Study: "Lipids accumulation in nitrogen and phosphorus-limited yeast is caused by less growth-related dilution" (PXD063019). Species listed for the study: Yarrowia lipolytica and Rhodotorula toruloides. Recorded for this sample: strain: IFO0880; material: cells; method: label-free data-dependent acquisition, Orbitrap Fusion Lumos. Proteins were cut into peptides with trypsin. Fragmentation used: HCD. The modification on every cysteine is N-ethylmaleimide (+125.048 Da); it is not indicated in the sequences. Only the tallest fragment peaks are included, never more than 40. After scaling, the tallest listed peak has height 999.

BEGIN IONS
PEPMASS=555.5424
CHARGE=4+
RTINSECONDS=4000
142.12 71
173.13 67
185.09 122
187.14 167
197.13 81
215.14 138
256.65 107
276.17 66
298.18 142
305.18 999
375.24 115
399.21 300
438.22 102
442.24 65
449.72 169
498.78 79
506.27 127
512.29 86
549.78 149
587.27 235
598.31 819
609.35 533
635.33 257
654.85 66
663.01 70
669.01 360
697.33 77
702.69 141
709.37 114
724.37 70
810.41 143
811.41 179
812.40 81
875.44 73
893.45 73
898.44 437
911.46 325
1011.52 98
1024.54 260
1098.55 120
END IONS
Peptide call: LTTPFHDVLPSISSDPHVTR
ID confidence: likely, 65%
Next best: ITTPFHDVLPSISSDPHVTR, long shot, 35%
Fragment annotation (best match): 276.17: y_2 | 375.24: y_3 | 512.29: y_4 | 256.65: y_4²⁺ | 609.35: y_5 | 305.18: y_5²⁺ | 724.37: y_6 | 811.41: y_7 | 898.44: y_8 | 449.72: y_8²⁺ | 1011.52: y_9 | 506.27: y_9²⁺ | 1098.55: y_10 | 549.78: y_10²⁺ | 598.31: y_11²⁺ | 399.21: y_11³⁺ | 654.85: y_12²⁺ | 635.33: y_17³⁺ | 669.01: y_18³⁺ | 702.69: y_19³⁺ | 215.14: b_2 | 812.40: b_7 | 911.46: b_8 | 1024.54: b_9 | 197.13: b_2-H2O | 298.18: b_3-H2O | 893.45: b_8-H2O | 187.14: a_2 | 185.09: internal PS | 587.27: internal PSISSD | 709.37: internal PFHDVL